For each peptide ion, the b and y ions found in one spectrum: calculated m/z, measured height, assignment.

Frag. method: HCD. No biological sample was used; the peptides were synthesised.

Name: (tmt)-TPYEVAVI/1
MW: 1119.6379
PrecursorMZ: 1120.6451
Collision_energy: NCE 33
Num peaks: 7
331.218 80 b_1
591.334 16 b_3
720.377 100 b_4
790.435 6 y_7
819.445 72 b_5
890.482 83 b_6
989.551 39 b_7

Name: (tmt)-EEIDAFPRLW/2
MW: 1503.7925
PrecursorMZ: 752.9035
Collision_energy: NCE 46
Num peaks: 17
205.097 10 y_1
318.181 7 y_2
359.213 28 b_1
474.282 2 y_3
488.255 45 b_2
571.335 14 y_4
594.317 1 b_8^2
601.339 12 b_3
716.366 100 b_4
718.404 5 y_5
787.404 32 b_5
789.441 28 y_6
904.468 2 y_7
934.472 7 b_6
1017.552 2 y_8
1031.525 1 b_7
1146.594 2 y_9

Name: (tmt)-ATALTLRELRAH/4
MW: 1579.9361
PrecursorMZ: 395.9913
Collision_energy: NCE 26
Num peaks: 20
156.077 4 y_1
248.653 23 y_4^2
301.207 9 b_1
332.530 5 y_8^3
370.224 10 y_9^3
383.215 2 y_3
391.225 2 y_6^2
402.255 25 b_2
447.767 14 y_7^2
452.284 4 b_10^3
473.292 57 b_3
475.963 3 b_11^3
478.808 3 b_7^2
496.299 1 y_4
498.291 100 y_8^2
543.329 16 b_8^2
554.833 36 y_9^2
586.376 5 b_4
590.352 10 y_10^2
640.875 1 y_11^2

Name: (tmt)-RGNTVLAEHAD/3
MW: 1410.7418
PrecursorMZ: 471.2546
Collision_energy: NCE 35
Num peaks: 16
134.045 4 y_1
205.082 5 y_2
329.695 5 b_4^2
342.141 5 y_3
379.230 11 b_5^2
386.271 1 b_1
435.772 32 b_6^2
471.290 28 b_7^2
535.811 100 b_8^2
542.221 1 y_5
604.341 2 b_9^2
655.305 2 y_6
757.452 4 b_5
870.536 3 b_6
941.573 3 b_7
1070.616 4 b_8

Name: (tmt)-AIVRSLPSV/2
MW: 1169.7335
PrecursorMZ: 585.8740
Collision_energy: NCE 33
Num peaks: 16
118.086 1 y_1
205.118 7 y_2
301.207 21 b_1
302.171 100 y_3
335.234 25 b_4^2
378.750 25 b_5^2
414.291 17 b_2
415.255 3 y_4
435.292 36 b_6^2
483.819 13 b_7^2
527.335 29 b_8^2
658.388 4 y_6
669.461 3 b_4
757.457 9 y_7
869.577 9 b_6
870.541 16 y_8

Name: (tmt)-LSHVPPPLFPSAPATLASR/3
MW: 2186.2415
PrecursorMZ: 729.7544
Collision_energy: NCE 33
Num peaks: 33
175.119 3 y_1
284.176 8 b_3^2
333.710 13 b_4^2
343.254 4 b_1
358.208 7 y_7^2
382.237 19 b_5^2
393.727 1 y_8^2
430.286 7 b_2
430.763 8 b_6^2
479.290 2 b_7^2
485.769 13 y_10^2
535.832 11 b_8^2
547.320 3 y_5
559.304 7 y_11^2
567.345 57 b_3
609.366 5 b_9^2
618.357 2 y_6
664.372 4 y_13^2
666.414 100 b_4
712.898 38 y_14^2
715.410 27 y_7
761.425 46 y_15^2
763.466 2 b_5
786.447 6 y_8
873.479 12 y_9
970.532 67 y_10
1070.656 2 b_8
1117.600 13 y_11
1217.724 4 b_9
1230.684 4 y_12
1327.737 13 y_13
1424.790 5 y_14
1521.842 1 y_15

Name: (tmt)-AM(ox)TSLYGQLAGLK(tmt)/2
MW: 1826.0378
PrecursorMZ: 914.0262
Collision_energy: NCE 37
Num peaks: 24
301.207 55 b_1
376.276 100 y_1
448.243 12 b_2
458.295 1 y_7^2
489.360 26 y_2
546.381 84 y_3
549.290 8 b_3
617.418 65 y_4
636.322 17 b_4
730.502 36 y_5
749.406 18 b_5
858.561 11 y_6
912.470 10 b_6
915.582 45 y_7
969.491 5 b_7
1078.646 30 y_8
1097.550 9 b_8
1191.730 10 y_9
1210.634 4 b_9
1278.762 26 y_10
1281.671 3 b_10
1338.693 3 b_11
1379.810 9 y_11
1451.777 2 b_12

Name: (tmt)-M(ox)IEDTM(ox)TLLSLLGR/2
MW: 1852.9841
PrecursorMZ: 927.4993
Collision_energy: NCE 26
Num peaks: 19
175.119 24 y_1
345.224 14 y_3
377.206 55 b_1
458.309 6 y_4
490.290 28 b_2
545.341 21 y_5
619.332 24 b_3
658.425 9 y_6
734.359 100 b_4
771.509 11 y_7
872.556 11 y_8
982.442 6 b_6
1019.592 6 y_9
1083.490 7 b_7
1120.639 63 y_10
1196.574 7 b_8
1235.666 16 y_11
1364.709 18 y_12
1477.793 19 y_13

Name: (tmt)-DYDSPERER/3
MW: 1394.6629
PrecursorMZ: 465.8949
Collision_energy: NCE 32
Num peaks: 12
175.119 9 y_1
230.635 6 y_3^2
304.162 3 y_2
343.683 4 y_5^2
345.197 6 b_1
387.199 100 y_6^2
508.260 5 b_2
526.244 9 y_8^2
546.762 1 b_7^2
611.283 4 b_8^2
623.287 56 b_3
710.319 6 b_4

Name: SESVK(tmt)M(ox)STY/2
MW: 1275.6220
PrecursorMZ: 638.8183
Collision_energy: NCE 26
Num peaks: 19
182.081 15 y_1
217.082 53 b_2
283.129 41 y_2
304.114 35 b_3
370.161 9 y_3
380.724 11 b_5^2
403.182 7 b_4
454.241 18 b_6^2
487.265 8 y_6^2
497.757 15 b_7^2
517.196 17 y_4
530.781 80 y_7^2
548.281 23 b_8^2
760.440 79 b_5
874.454 100 y_5
907.476 55 b_6
973.523 17 y_6
994.508 44 b_7
1060.555 55 y_7

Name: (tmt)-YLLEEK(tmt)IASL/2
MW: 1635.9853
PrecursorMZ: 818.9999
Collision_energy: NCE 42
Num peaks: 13
393.234 100 b_1
506.318 85 b_2
617.876 52 b_6^2
619.402 41 b_3
674.418 30 b_7^2
709.937 18 b_8^2
748.444 49 b_4
760.513 20 y_5
877.487 42 b_5
889.556 14 y_6
1018.598 18 y_7
1131.682 15 y_8
1244.766 11 y_9

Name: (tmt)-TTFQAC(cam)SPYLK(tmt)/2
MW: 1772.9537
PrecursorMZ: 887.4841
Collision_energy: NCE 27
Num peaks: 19
331.218 44 b_1
376.276 100 y_1
432.266 36 b_2
489.360 31 y_2
579.334 33 b_3
652.423 4 y_3
707.393 46 b_4
749.476 60 y_4
778.430 30 b_5
836.508 31 y_5
938.460 23 b_6
996.539 21 y_6
1025.492 25 b_7
1067.576 22 y_7
1195.634 10 y_8
1285.608 7 b_9
1342.703 7 y_9
1398.693 9 b_10
1443.750 7 y_10